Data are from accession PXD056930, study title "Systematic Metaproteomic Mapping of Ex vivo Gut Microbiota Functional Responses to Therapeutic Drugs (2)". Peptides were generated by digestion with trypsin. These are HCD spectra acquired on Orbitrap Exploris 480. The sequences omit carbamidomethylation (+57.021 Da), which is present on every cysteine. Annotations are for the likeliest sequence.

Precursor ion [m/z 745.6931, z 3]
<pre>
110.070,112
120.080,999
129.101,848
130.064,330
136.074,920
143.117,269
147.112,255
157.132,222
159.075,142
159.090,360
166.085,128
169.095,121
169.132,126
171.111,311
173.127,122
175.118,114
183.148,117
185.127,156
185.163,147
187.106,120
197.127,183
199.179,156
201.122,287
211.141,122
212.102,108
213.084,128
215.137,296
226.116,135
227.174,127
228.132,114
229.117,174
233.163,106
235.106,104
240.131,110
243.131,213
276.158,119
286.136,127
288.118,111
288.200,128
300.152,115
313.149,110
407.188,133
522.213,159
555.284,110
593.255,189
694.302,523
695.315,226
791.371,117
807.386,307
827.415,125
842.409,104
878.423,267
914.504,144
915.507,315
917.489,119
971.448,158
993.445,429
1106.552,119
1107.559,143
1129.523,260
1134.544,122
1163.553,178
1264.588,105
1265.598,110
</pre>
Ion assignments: y1 +K = 147.112, y3 +ME = 407.188, y4 +D = 522.213, y5 +A = 593.255, y6 +T = 694.302, y7 +L = 807.386, y8 +A = 878.423, y9 +D = 993.445, y11 +GL = 1163.553, y12 +T = 1264.588, b5 = 555.284, b7 +WT = 842.409, b8 +E = 971.448, b10 +TG = 1129.523, y1-H2O = 129.101, b2-NH3 = 226.116, internal GLD = 286.136, internal ETG = 288.118, internal LDA = 300.152, internal PNT = 313.149, W immonium = 159.090, y12 isotope = 1265.598
Best match: KNPNTWTETGLDALTADMEK
Reliability: high
Other contenders: -
Mods: none; Molecular formula: C95H151N25O35S; Monoisotopic mass: 2234.0525 Da; Precursor error: +2.2 ppm; Share of listed intensity explained: 38%; Precursor neutral mass: 2234.057 Da; Residues whose order the peaks leave open: K1-T5, W6-T7, M18-E19